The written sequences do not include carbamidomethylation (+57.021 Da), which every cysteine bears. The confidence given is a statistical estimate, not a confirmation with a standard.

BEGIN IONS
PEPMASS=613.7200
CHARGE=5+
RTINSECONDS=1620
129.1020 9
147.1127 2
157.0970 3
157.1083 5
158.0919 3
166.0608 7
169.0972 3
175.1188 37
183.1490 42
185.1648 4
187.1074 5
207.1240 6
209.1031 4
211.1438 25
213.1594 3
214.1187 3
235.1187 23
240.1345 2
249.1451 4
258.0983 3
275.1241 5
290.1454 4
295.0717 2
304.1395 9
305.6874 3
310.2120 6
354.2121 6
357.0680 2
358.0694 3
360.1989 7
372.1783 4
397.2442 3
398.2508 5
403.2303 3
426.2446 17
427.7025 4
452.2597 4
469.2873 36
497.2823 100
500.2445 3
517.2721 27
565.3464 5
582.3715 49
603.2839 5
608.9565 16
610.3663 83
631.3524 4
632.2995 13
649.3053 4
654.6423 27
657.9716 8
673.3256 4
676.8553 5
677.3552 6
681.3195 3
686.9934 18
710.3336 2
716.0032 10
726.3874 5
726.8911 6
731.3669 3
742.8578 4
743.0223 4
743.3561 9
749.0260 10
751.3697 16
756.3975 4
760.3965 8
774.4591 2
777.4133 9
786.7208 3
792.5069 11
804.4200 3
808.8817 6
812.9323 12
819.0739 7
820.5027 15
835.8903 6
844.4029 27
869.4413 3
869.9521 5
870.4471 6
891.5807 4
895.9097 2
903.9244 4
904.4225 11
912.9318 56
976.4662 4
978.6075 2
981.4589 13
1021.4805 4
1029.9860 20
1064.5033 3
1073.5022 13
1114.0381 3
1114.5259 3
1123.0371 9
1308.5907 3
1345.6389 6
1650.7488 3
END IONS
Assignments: [(175.1188, "y1 +R"), (290.1454, "y2 +D"), (403.2303, "y3 +I"), (517.2721, "y4 +N"), (632.2995, "y5 +D"), (760.3965, "y6 +K"), (976.4662, "y8 +SE"), (1345.6389, "y12"), (673.3256, "y12++"), (751.3697, "y13++ +R"), (808.8817, "y14++ +D"), (844.4029, "y15++ +A"), (912.9318, "y16++ +H"), (608.9565, "y16+++"), (981.4589, "y17++ +H"), (654.6423, "y17+++"), (1029.9860, "y18++ +P"), (686.9934, "y18+++"), (1073.5022, "y19++ +S"), (716.0032, "y19+++"), (1123.0371, "y20++ +V"), (749.0260, "y20+++"), (786.7208, "y21+++ +I"), (819.0739, "y22+++ +P"), (426.2446, "b4"), (497.2823, "b5 +A"), (249.1451, "b5++"), (610.3663, "b6 +I"), (305.6874, "b6++"), (354.2121, "b7++ +P"), (820.5027, "b8 +I"), (157.1083, "y1-H2O"), (158.0919, "y1-NH3"), (500.2445, "y4-NH3"), (742.8578, "y13-NH3++"), (835.8903, "y15-NH3++"), (903.9244, "y16-H2O++"), (904.4225, "y16-NH3++"), (1021.4805, "y18-NH3++"), (1064.5033, "y19-H2O++"), (1114.0381, "y20-H2O++"), (1114.5259, "y20-NH3++"), (398.2508, "a4"), (469.2873, "a5"), (582.3715, "a6"), (792.5069, "a8"), (169.0972, "internal PA"), (183.1490, "internal IP-CO"), (185.1648, "internal IV-CO"), (187.1074, "internal VS"), (207.1240, "internal PH-CO"), (209.1031, "internal HA"), (211.1438, "internal IP"), (213.1594, "internal IV"), (235.1187, "internal PH"), (275.1241, "internal HH"), (310.2120, "internal PIV"), (372.1783, "internal PHH"), (397.2442, "internal PIVS"), (631.3524, "internal PIVSPH")]
Best candidate: RPTAAIPIVSPHHADRPANSSEKDNIDR
Certainty: 99%
Elemental formula: C129H210N44O43; Calculated mass: 3063.5598 Da; Intensity explained: 83%; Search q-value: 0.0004; Observed mass: 3063.564 Da

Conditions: The digesting enzyme was trypsin. Which instrument? Orbitrap Fusion.